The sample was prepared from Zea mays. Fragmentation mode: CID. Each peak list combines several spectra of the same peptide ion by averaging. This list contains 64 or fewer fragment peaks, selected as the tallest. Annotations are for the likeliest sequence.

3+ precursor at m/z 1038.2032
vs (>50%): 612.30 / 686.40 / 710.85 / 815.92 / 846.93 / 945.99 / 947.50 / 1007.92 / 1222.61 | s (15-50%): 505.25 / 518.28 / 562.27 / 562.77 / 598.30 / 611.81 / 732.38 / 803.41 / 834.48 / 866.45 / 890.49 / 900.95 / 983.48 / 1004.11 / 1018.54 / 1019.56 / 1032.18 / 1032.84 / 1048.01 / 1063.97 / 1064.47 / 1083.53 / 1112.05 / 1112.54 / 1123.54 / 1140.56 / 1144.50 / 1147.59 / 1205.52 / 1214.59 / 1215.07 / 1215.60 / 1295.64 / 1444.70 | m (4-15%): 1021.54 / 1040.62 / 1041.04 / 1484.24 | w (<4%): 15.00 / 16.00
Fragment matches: y9 (947.50); y16^2 (846.93); b13^2 (710.85); b15^2 (815.92); b11 (1222.61); y18^2 (945.99); y6 (686.40); b19^2 (1048.01); precursor-H2O^3 (1032.18); b16^2 (866.45); b20^2 (1083.53); b11^2 (611.81); y11 (1147.59); y10 (1018.54); b9^2 (505.25); b17-H2O^2 (900.95); b10 (1123.54); b21^2 (1112.05); b22^2 (1140.56); b10^2 (562.27); b18^2 (983.48); y10 iso1 (1019.56); b21^2 iso1 (1112.54); y8 (890.49); b4-H2O (518.28)
Peptide call: RHEITVTGDNVPTPITSFEAGGFPSEILK - highly likely
Elemental formula: C139H218N36O45